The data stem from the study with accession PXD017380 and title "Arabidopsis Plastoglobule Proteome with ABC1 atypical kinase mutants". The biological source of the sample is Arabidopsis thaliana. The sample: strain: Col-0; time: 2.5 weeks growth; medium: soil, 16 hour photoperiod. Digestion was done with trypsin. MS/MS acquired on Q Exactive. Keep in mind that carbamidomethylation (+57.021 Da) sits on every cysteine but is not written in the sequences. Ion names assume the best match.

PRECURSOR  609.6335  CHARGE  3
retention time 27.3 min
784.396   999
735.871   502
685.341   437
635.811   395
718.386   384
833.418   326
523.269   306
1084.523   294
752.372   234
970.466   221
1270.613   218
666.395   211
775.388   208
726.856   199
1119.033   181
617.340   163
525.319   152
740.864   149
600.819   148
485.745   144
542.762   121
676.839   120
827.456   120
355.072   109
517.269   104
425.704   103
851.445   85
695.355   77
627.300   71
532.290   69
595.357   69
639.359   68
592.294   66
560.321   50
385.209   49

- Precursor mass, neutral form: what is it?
  Neutral mass = 3 × (m/z − 1.00728) = 1825.879 Da.

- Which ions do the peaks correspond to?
  385.209 = int PTVS; 485.745 = y10²⁺; 523.269 = y16³⁺; 542.762 = y11²⁺; 560.321 = y6; 592.294 = y12²⁺; 617.340 = y7; 627.300 = y13-NH3²⁺; 635.811 = y13²⁺; 676.839 = y14-NH3²⁺; 685.341 = y14²⁺; 718.386 = y8; 726.856 = y15-H2O²⁺; 735.871 = y15²⁺; 775.388 = y16-H2O²⁺; 784.396 = y16²⁺; 833.418 = y9; 970.466 = y10; 1084.523 = y11; 1270.613 = y13

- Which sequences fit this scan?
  {"AGMPTVSVNHDTGGGSAIR": "high"}